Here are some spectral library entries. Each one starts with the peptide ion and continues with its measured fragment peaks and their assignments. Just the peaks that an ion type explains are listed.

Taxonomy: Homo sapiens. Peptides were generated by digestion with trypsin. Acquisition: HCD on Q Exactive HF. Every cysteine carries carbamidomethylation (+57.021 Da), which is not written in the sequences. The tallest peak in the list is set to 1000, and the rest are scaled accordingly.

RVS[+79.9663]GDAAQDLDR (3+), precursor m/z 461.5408
	175.12 424 "y1+"
	200.10 62 "int(AQ)"
	249.13 61 "b5-H3PO4++"
	256.18 82 "b2+"
	273.12 91 "y2-NH3+"
	290.15 235 "y2+"
	314.66 198 "y5-H2O++"
	325.20 62 "b3-H3PO4+"
	403.23 456 "y3+"
	497.25 391 "b5-H3PO4+"
	518.26 998 "y4+"
	568.29 456 "b6-H3PO4+"
	595.23 432 "b5+"
	628.31 71 "y5-H2O+"
	629.29 479 "y5-NH3+"
	638.27 55 "a6+"
	639.32 248 "b7-H3PO4+"
	646.32 617 "y5+"
	666.26 1000 "b6+"
	717.35 141 "y6+"
	737.30 243 "b7+"
Conf.: 99%

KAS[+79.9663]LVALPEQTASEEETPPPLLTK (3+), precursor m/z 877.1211
	129.10 79 "y1-H2O+"
	130.09 48 "y1-NH3+"
	147.11 73 "y1+"
	248.16 97 "y2+"
	355.16 117 "int(PEQ)"
	361.25 127 "y3+"
	383.25 134 "y7++"
	405.25 75 "int(PPPL)"
	481.32 72 "b5-H3PO4+"
	527.25 61 "int(PEQTA)"
	552.35 84 "b6-H3PO4+"
	571.38 102 "y5+"
	579.29 73 "b5+"
	600.81 65 "b11-H2O++"
	636.33 53 "b12-H2O++"
	650.33 139 "b6+"
	665.44 391 "b7-H3PO4+"
	668.44 165 "y6+"
	747.48 57 "y7-H2O+"
	763.41 483 "b7+"
	765.49 1000 "y7+"
	866.54 286 "y8+"
	924.97 64 "y17-H2O++"
	933.97 101 "y17++"
	989.51 110 "b9+"
	995.58 163 "y9+"
	1117.57 83 "b10+"
	1124.62 157 "y10+"
	1253.67 90 "y11+"
	1322.68 64 "y12-H2O+"
	1340.70 98 "y12+"
	1341.69 101 "y12+ M+1"
Conf.: 99%